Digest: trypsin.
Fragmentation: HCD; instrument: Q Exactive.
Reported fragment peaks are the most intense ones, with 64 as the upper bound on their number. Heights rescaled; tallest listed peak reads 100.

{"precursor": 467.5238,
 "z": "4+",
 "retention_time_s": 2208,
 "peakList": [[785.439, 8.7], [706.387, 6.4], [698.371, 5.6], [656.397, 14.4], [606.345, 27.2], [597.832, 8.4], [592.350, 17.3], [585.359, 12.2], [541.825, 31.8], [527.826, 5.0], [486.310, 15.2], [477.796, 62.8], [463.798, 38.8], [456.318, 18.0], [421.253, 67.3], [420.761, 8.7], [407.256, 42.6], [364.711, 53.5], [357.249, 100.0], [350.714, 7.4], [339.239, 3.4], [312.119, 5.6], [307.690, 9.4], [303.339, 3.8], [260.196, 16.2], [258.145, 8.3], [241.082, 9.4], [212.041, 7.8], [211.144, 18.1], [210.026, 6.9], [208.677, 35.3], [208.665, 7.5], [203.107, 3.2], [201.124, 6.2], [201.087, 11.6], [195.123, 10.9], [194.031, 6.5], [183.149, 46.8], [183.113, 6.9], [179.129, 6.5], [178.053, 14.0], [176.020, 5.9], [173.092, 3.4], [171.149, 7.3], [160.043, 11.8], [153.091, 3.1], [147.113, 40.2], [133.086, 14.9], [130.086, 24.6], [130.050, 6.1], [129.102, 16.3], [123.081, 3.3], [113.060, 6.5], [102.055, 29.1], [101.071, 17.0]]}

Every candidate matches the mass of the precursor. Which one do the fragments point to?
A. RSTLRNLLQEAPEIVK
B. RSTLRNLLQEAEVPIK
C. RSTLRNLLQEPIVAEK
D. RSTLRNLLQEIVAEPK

Final answer: B, RSTLRNLLQEAEVPIK.

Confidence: very strong
Ion assignments:
m/z 101.07: imm Q
m/z 102.06: imm E
m/z 129.10: y1-H2O
m/z 130.09: y1-NH3
m/z 147.11: y1
m/z 173.09: internal EA-CO
m/z 179.13: y3++
m/z 183.15: internal PI-CO
m/z 201.09: internal EA
m/z 211.14: internal PI
m/z 260.20: y2
m/z 307.69: b5++
m/z 339.24: y3-H2O
m/z 357.25: y3
m/z 364.71: b6++
m/z 421.25: b7++
m/z 456.32: y4
m/z 477.80: b8++
m/z 541.83: b9++
m/z 585.36: y5
m/z 597.83: b10-NH3++
m/z 606.35: b10++
m/z 656.40: y6
m/z 706.39: b12++
m/z 785.44: y7